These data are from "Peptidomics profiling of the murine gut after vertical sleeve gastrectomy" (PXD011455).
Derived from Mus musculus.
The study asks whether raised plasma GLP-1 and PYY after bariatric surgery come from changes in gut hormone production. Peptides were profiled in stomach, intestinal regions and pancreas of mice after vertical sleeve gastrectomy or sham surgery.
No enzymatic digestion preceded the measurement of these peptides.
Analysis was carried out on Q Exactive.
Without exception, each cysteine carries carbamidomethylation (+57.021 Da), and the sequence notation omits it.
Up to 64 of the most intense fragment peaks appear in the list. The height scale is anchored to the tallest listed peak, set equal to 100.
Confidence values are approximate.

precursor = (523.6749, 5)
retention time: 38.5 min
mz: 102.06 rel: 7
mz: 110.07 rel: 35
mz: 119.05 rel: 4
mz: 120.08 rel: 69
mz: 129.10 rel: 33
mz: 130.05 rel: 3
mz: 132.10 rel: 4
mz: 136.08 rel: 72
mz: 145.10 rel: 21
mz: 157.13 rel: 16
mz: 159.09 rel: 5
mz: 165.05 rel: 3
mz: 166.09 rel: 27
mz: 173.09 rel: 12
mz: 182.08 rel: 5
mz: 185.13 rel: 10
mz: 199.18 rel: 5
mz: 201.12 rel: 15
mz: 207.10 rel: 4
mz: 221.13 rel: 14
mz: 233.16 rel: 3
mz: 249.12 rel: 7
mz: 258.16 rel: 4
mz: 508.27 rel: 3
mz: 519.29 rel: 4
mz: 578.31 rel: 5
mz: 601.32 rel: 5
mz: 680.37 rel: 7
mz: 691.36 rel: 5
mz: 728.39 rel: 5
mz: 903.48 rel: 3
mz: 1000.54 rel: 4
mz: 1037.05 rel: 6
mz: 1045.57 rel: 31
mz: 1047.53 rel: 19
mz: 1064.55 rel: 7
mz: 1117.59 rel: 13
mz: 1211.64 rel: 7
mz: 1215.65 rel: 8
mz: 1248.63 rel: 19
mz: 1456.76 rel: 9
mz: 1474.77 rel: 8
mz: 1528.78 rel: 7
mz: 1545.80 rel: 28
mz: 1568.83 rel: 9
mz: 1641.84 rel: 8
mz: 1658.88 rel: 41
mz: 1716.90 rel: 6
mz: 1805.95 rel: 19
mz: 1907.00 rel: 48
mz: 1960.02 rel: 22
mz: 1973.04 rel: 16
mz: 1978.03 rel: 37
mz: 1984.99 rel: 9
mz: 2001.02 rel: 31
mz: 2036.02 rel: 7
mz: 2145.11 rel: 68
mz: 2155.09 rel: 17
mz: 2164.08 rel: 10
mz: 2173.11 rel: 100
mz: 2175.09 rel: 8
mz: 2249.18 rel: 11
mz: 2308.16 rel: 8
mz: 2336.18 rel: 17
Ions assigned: y1 +F 166.09, b2 +TA 173.09, b17 1907.00, b18 +E 2036.02, b19 +H 2173.11, b20 +Y 2336.18, y21-NH3²⁺ 1248.63, b12-H2O²⁺ 680.37, b19-H2O 2155.09, a2 145.10, a19 2145.11, imm. E 102.06, imm. H 110.07, imm. F 120.08, imm. Y 136.08
Top candidate: TAFHNTKVIHVEKTSVNEHYIF 90%
Modifications: none
Precursor mass error: +1.6 ppm
Share of listed intensity explained: 49%
Cleavages seen: 6 of 21
Measured neutral mass: 2613.338 Da